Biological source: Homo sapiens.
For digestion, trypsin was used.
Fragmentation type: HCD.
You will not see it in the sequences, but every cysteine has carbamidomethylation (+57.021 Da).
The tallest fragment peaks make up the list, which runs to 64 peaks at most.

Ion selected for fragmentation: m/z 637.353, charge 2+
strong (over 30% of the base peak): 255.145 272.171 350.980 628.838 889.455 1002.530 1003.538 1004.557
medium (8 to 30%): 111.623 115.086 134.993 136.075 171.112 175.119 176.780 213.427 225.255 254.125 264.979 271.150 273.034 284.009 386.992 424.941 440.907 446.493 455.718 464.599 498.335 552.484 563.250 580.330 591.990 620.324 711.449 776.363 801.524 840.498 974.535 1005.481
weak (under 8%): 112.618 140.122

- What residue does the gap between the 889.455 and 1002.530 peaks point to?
  The separation is 113.075, consistent with leucine or isoleucine (L/I) at residue mass 113.084.

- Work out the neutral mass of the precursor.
  Subtract 1.00728 from the m/z and multiply the result by 2: 1272.691 Da.

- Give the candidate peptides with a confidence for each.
  NRYENVIIPR (confidence 0.99)

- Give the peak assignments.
  y1 +R 175.12
y2 +P 272.17
y4 +II 498.34
y6 +NV 711.45
y7 +E 840.50
y8 +Y 1003.54
y9++ +R 580.33
b2 +NR 271.15
b4 +YE 563.25
b6 +NV 776.36
b7 +I 889.46
b8 +I 1002.53
y2-NH3 255.15
b2-NH3 254.13
a8 974.54
precursor-NH3++ 628.84
immonium Y 136.08

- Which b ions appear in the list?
  b2, b4, b6, b7 and b8.

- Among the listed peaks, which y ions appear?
  y1, y2, y4, y6, y7, y8 and y9.

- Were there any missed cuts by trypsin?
  Yes, 1: after R2.